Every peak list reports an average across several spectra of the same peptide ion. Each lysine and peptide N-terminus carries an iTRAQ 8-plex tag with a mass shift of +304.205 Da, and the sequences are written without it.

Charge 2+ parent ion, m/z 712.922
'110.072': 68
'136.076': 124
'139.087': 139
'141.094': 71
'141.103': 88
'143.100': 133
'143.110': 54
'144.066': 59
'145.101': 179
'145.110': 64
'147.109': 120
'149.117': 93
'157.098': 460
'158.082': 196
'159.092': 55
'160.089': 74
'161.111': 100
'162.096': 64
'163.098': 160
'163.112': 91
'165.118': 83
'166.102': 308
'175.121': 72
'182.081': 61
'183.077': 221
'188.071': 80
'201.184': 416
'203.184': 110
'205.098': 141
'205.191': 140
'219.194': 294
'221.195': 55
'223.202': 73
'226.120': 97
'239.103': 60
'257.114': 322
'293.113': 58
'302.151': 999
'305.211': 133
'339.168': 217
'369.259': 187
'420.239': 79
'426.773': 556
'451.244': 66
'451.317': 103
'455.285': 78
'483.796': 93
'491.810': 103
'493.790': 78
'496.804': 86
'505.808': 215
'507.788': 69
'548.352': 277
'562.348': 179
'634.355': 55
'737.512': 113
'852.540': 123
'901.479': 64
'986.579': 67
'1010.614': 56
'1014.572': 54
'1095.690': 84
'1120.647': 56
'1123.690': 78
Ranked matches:
1) KN[Deamidated]GTLPW (confidence 0.99)
Modifications: deamidation on N2
Formula: C52[13C]14H105N15[15N]2O17
Calculated monoisotopic mass: 1423.8285 Da
Share of listed intensity explained: 24%
Protein: S-adenosylmethionine synthase (metK, P0A817)
Position in protein: 154-160
Species: Escherichia coli
Fragment assignments: 159.092 is Imm-W, 205.098 is y1, 302.151 is y2, 305.211 is intact tag, 496.804 is b4-H2O++, 505.808 is b4++, 562.348 is b5++, 737.512 is b1, 852.540 is b2, 1010.614 is b4, 1095.690 is a5, 1123.690 is b5

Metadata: The sample was taken from Escherichia coli. Fragmentation by HCD.